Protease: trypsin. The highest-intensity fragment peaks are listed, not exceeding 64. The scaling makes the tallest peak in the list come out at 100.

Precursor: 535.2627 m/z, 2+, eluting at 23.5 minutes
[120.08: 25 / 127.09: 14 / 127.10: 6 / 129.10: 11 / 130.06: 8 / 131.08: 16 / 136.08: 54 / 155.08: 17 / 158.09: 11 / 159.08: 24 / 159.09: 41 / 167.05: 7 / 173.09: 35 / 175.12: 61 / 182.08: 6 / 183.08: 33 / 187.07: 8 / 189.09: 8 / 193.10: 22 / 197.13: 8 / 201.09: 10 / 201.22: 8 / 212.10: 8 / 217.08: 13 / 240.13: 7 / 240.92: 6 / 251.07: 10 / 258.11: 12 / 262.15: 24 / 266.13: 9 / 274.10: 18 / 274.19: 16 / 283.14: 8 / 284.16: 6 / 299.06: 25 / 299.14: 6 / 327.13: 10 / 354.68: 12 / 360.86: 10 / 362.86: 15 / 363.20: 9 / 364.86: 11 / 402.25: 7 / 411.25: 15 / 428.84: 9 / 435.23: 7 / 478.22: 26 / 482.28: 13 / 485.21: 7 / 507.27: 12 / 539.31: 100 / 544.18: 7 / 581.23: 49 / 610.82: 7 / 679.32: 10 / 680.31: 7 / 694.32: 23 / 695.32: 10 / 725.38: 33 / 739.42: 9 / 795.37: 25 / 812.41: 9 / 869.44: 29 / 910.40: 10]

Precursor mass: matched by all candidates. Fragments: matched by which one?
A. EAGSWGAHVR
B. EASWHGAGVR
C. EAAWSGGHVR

A.

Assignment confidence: very strong
Ions assigned: y5 (539.31) | y1 (175.12) | imm(W) (159.09) | a2 (173.09) | y6 (725.38) | b2-H2O (183.08) | y8 (869.44) | y2 (274.19) | y3 (411.25) | y4 (482.28) | b3 (258.11) | y6-NH3++ (354.68) | y1-NH3 (158.09) | b4-H2O (327.13) | b2 (201.09) | y7 (812.41) | internal GAH (266.13) | y6++ (363.20) | y8++ (435.23)